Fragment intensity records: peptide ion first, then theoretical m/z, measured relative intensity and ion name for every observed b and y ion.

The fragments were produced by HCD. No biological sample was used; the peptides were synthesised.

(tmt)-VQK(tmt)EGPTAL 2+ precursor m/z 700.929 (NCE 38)
1198.720   1 b7
1072.620   17 y8
1000.619   7 b5
944.561   11 y7
943.598   8 b4
814.555   4 b3
635.382   68 b8++
599.863   100 b7++
549.340   18 b6++
500.813   64 b5++
472.302   83 b4++
457.297   25 b2
401.239   10 y4
329.239   54 b1
304.187   2 y3
203.139   3 y2
132.102   2 y1

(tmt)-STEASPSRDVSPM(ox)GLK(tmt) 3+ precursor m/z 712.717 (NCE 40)
1760.869   11 b15
1346.675   6 b11
1259.643   6 b10
1160.574   8 b9
889.446   14 b7
877.501   6 y6
790.469   8 y5
722.367   3 b12++
705.362   100 b5
693.417   3 y4
673.841   17 b11++
630.325   11 b10++
618.330   53 b4
580.791   58 b9++
547.292   56 b3
546.381   61 y3
546.302   3 y8++
523.277   19 b8++
489.360   17 y2
418.250   19 b2
395.738   11 y5++
376.276   67 y1
317.202   31 b1

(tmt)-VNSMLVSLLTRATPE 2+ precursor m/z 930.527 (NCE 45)
1330.740   4 y12
1199.699   5 y11
1086.615   8 y10
1073.623   6 b8
987.547   7 y9
960.539   32 b7
900.515   5 y8
873.507   36 b6
787.431   5 y7
774.438   85 b5
674.347   7 y6
661.354   100 b4
573.299   7 y5
530.314   69 b3
443.282   45 b2
346.161   6 y3
329.239   69 b1
245.113   76 y2
148.060   5 y1

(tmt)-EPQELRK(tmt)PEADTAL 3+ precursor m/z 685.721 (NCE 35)
1073.604   7 y8
962.531   14 b13++
927.012   7 b12++
876.488   29 b11++
848.975   100 y13++
826.451   7 b5
716.346   7 y7
713.367   64 b4
671.898   93 y10++
670.409   14 b7++
615.356   14 y9++
584.324   43 b3
491.780   14 b6++
359.213   86 b1
203.139   14 y2
132.102   14 y1

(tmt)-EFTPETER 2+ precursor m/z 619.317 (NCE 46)
934.472   1 b6
879.421   14 y7
833.424   16 b5
732.352   5 y6
704.382   1 b4
631.305   23 y5
607.329   69 b3
534.252   2 y4
506.281   57 b2
405.209   30 y3
359.213   68 b1
304.162   11 y2
175.119   100 y1

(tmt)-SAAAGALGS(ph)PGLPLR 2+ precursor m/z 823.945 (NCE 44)
828.478   6 b8
771.456   33 b7
658.372   71 b6
652.414   77 y6
587.335   58 b5
530.314   33 b4
498.340   9 y4
459.276   60 b3
388.239   68 b2
385.256   50 y3
317.202   64 b1
288.203   7 y2
175.119   100 y1

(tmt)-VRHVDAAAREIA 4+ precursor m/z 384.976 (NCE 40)
978.568   1 b7
630.357   3 y6
622.399   1 b3
559.320   13 y5
525.306   12 b8++
489.788   19 b7++
488.283   6 y4
485.340   13 b2
454.269   19 b6++
445.588   2 b10+++
418.751   100 b5++
402.574   19 b9+++
361.237   8 b4++
329.239   5 b1
311.703   17 b3++
279.503   11 b5+++
243.174   9 b2++
208.138   3 b3+++

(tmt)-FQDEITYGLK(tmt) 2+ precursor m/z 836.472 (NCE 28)
1296.667   33 b9
1295.704   26 y9
1183.583   11 b8
1167.646   19 y8
1052.619   70 y7
963.498   20 b6
923.576   21 y6
862.451   31 b5
810.492   49 y5
749.367   34 b4
709.445   27 y4
620.324   100 b3
546.381   49 y3
505.297   22 b2
489.360   11 y2
377.239   36 b1
376.276   43 y1

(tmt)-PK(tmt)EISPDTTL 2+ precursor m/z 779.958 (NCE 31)
1326.767   3 b8
1225.719   4 b7
1013.640   22 b5
926.608   8 b4
813.523   8 b3
714.411   35 b9++
663.887   39 b8++
633.309   4 y6
613.363   100 b7++
555.850   2 b6++
546.277   14 y5
507.323   35 b5++
334.197   4 y3
233.150   7 y2